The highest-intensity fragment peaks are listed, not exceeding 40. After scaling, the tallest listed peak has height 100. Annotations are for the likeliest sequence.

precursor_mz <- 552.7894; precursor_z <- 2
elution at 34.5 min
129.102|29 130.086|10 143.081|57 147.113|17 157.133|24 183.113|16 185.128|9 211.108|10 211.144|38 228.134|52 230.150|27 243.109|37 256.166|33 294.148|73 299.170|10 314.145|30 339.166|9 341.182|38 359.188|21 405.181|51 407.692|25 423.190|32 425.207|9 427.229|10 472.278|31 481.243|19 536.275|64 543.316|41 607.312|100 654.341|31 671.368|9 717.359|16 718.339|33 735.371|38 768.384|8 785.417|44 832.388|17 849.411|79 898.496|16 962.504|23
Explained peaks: 147.113 (y1 +K) | 294.148 (y2 +M(ox)) | 423.190 (y3 +E) | 536.275 (y4 +L) | 607.312 (y5 +A) | 735.371 (y6 +Q) | 849.411 (y7 +N) | 425.207 (y7^2) | 962.504 (y8 +L) | 143.081 (b2 +AA) | 256.166 (b3 +L) | 129.102 (y1-H2O) | 130.086 (y1-NH3) | 230.150 (y2-CH4SO) | 405.181 (y3-H2O) | 472.278 (y4-CH4SO) | 543.316 (y5-CH4SO) | 671.368 (y6-CH4SO) | 717.359 (y6-H2O) | 718.339 (y6-NH3) | 785.417 (y7-CH4SO) | 832.388 (y7-NH3) | 898.496 (y8-CH4SO) | 481.243 (b5-NH3) | 157.133 (int(AL-CO)) | 185.128 (int(AL)) | 228.134 (int(LN)) | 243.109 (int(NQ)) | 299.170 (int(ALN)) | 314.145 (int(NQA)) | 427.229 (int(ALNQ))
First choice: AALNQALEM(ox)K
Conf.: confident, 99%
PTMs: oxidation on M9; Formula: C46H81N13O16S; Mass error: -0.2 ppm; Bonds covered: 8 of 9; Source protein: Protein adenylyltransferase FICD (FICD, Q9BVA6); Measured neutral mass: 1103.564 Da

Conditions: The sample comes from Homo sapiens. HEK cell lysates AMPylated in vitro with HYPE variants and alkyne ATP probe, enrichment and tryptic digestion, LC-MS/MS on a Q Exactive. Sample conditions: method: LC-MS/MS Q Exactive. Protease used: trypsin. The fragments were produced by HCD.